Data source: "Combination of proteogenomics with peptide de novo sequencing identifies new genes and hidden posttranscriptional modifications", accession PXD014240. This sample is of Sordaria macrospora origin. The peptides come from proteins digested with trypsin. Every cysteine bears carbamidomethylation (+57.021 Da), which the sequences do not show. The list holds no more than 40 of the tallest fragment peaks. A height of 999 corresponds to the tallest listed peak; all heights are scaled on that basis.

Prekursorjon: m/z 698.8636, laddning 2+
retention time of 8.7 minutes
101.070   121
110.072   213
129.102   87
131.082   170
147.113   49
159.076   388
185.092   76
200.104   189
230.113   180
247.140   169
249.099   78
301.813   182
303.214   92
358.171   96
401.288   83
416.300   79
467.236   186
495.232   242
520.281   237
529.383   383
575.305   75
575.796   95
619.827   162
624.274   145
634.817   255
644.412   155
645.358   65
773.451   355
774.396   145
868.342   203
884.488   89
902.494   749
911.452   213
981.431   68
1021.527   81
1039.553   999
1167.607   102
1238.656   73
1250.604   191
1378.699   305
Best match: SAAQHEEDLLRK (confidence 0.99)
Formula: C58H97N19O21
Calculated mass: 1395.7106 Da
Protein's organism: Sordaria macrospora
Measured neutral mass: 1395.713 Da
Order not shown by the fragments: S1-A2
Interpreted peaks: 147.11 y1; 303.21 y2; 416.30 y3; 529.38 y4; 644.41 y5; 773.45 y6; 902.49 y7; 1039.55 y8; 520.28 y8++; 1167.61 y9; 1238.66 y10; 619.83 y10++; 159.08 b2; 230.11 b3; 358.17 b4; 495.23 b5; 624.27 b6; 868.34 b8; 981.43 b9; 1250.60 b11; 129.10 y1-H2O; 884.49 y7-H2O; 575.31 y9-H2O++; 575.80 y9-NH3++; 131.08 a2; 467.24 a5; 200.10 int(AQ); 101.07 imm Q; 110.07 imm H